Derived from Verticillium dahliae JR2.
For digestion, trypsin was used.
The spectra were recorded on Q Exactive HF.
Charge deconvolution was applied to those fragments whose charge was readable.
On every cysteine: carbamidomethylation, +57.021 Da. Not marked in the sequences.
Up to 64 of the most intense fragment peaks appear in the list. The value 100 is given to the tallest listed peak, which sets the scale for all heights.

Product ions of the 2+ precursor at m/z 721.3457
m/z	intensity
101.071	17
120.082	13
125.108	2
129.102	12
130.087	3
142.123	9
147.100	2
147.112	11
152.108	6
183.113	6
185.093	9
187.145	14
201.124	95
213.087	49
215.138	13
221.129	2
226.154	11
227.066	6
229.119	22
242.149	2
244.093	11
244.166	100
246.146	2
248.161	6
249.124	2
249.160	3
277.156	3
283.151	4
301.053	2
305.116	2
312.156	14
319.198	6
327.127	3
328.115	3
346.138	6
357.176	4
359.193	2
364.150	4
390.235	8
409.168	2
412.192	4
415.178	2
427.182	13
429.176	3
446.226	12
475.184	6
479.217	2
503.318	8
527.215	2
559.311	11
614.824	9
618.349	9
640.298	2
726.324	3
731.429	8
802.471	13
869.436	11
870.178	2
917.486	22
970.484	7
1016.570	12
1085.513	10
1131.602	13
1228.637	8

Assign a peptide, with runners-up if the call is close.
DLQDTFYISDPK (high, 99%)

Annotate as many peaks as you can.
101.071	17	immonium Q
120.082	13	immonium F
125.108	2	none
129.102	12	y1-18
130.087	3	y1-17
142.123	9	none
147.100	2	none
147.112	11	y1
152.108	6	none
183.113	6	none
185.093	9	int. DP-28
187.145	14	none
201.124	95	a2
213.087	49	int. DP
215.138	13	none
221.129	2	int. TF-28
226.154	11	y2-18
227.066	6	none
229.119	22	b2
242.149	2	int. LQ
244.093	11	int. QD
244.166	100	y2
246.146	2	none
248.161	6	none
249.124	2	int. TF
249.160	3	int. YI-28
277.156	3	int. YI
283.151	4	none
301.053	2	none
305.116	2	none
312.156	14	none
319.198	6	none
327.127	3	none
328.115	3	none
346.138	6	int. DTF-18
357.176	4	b3
359.193	2	y3
364.150	4	int. DTF
390.235	8	none
409.168	2	none
412.192	4	none
415.178	2	none
427.182	13	none
429.176	3	none
446.226	12	y4
475.184	6	none
479.217	2	int. YISD
503.318	8	none
527.215	2	int. DTFY
559.311	11	y5
614.824	9	none
618.349	9	none
640.298	2	none
726.324	3	none
731.429	8	none
802.471	13	none
869.436	11	y7
870.178	2	none
917.486	22	none
970.484	7	y8
1016.570	12	none
1085.513	10	y9
1131.602	13	none
1228.637	8	none